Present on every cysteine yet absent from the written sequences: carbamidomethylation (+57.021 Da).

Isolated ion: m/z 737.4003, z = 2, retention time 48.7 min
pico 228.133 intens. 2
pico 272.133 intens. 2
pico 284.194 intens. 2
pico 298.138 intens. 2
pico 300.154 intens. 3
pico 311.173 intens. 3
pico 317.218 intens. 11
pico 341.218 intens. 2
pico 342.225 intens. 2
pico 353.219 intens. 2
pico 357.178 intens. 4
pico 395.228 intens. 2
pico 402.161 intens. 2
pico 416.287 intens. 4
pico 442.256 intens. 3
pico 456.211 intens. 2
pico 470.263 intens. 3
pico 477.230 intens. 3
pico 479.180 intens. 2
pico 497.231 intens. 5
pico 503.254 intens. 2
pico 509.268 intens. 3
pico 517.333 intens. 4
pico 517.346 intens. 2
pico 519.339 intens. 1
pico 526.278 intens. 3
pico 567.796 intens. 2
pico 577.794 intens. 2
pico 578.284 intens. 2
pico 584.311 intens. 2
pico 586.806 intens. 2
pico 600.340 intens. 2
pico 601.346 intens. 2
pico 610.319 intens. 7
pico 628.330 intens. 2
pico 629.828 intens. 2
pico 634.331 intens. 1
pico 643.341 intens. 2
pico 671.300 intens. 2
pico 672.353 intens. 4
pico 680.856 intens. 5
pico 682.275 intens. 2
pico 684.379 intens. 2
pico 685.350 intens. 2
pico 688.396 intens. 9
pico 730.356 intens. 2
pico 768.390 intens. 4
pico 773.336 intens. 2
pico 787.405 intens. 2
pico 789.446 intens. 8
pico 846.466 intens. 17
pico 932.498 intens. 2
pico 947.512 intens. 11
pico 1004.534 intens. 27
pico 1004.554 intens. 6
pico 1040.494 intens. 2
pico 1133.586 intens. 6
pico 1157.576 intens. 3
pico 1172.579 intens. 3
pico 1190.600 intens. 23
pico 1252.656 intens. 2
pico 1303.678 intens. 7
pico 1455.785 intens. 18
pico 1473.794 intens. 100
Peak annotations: 228.133 is int GIG, 284.194 is b3, 300.154 is int IGE, 317.218 is y3, 341.218 is b4, 357.178 is int GIGE, 395.228 is y8²⁺, 416.287 is y4, 470.263 is b5, 509.268 is b6-H2O, 517.333 is y5, 610.319 is b7-H2O, 628.330 is b7, 643.341 is y14-H2O²⁺, 680.856 is y15²⁺, 685.350 is b8, 688.396 is y7, 768.390 is b9-H2O, 789.446 is y8, 846.466 is y9, 947.512 is y10, 1004.534 is y11, 1040.494 is b12-H2O, 1133.586 is y12, 1157.576 is b13, 1172.579 is y13-H2O, 1190.600 is y13, 1252.656 is b14-H2O, 1303.678 is y14, 1473.794 is precursor
Possible identities:
1) IGIGEGTGTGNTVLGK (very strong)
Mass error: +1.7 ppm
Cleavages seen: 12 of 15
Protein match: Trimeric autotransporter adhesin (Fjoh_2050, A5FI90)
Position in protein: 74-89
Taxon: Flavobacterium johnsoniae
Observed mass: 1472.786 Da
Stretches of unproven order: G10-N11, L14-K16

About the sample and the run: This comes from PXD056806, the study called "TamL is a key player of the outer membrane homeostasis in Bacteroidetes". Derived from Flavobacterium johnsoniae. The sample: medium: CYE medium. Peptides were produced with trypsin as the protease. MS instrument: timsTOF Pro.